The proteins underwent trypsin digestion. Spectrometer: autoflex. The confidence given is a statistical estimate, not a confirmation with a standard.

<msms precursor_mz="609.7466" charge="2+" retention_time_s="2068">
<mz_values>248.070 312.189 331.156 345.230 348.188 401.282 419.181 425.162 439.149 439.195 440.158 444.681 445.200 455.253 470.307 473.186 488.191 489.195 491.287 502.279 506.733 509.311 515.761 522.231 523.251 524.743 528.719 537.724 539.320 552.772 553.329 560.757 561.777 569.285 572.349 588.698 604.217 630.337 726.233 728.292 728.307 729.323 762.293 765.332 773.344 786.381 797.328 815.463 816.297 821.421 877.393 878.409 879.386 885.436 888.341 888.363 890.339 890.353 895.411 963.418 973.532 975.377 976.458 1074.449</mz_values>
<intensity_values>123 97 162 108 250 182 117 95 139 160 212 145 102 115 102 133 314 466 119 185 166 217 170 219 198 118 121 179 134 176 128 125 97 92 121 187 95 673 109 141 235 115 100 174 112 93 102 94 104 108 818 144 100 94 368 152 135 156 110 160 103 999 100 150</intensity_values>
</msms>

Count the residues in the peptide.
The peptide has 10 residues.

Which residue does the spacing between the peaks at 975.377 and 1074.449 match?
A residue mass of 99.068, that of valine (V), matches the observed gap of 99.072.

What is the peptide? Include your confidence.
GSVSC(+57.02)C(+57.02)S(+79.97)LLR
P(correct): 99%

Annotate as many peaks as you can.
401.28,y3
728.31,y5
888.34,y6
444.68,y6^2
975.38,y7
488.19,y7^2
1074.45,y8
537.72,y8^2
331.16,b4
470.31,y4-98
630.34,y5-98
877.39,y7-98
439.20,y7-98^2
976.46,y8-98
528.72,y8-18^2
473.19,b5-18
560.76,precursor-98^2
248.07,internal SC(+57.02)